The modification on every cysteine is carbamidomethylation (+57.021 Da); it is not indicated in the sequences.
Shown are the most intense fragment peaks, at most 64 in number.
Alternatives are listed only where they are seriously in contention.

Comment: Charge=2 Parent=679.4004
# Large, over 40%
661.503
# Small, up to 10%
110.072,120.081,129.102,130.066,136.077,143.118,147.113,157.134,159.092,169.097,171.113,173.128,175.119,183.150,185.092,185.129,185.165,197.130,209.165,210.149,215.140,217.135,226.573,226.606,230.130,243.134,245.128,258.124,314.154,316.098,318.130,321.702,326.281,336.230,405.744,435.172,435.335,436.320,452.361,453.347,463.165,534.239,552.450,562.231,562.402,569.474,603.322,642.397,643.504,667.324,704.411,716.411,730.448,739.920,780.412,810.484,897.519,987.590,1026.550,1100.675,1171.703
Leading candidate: WALGSIEILLSR (probable)
Elemental formula: C63H104N16O17
Calculated monoisotopic mass: 1356.7765 Da
Error: +7.1 ppm
Bond coverage: 5 of 11
Precursor neutral mass: 1356.786 Da
Residues whose order the peaks leave open: G4-I6, E7-S11
Interpreted peaks:
imm W 159.092
y1 175.119
a2 230.130
y2-NH3 245.128
b2 258.124
y6 730.448
y9 987.590
y10 1100.675
y11 1171.703

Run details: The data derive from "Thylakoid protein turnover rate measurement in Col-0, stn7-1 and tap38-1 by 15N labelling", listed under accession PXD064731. Sample: Arabidopsis thaliana. The protease here was trypsin. Mass spectrometer: Orbitrap Exploris 240. Fragmentation method: HCD.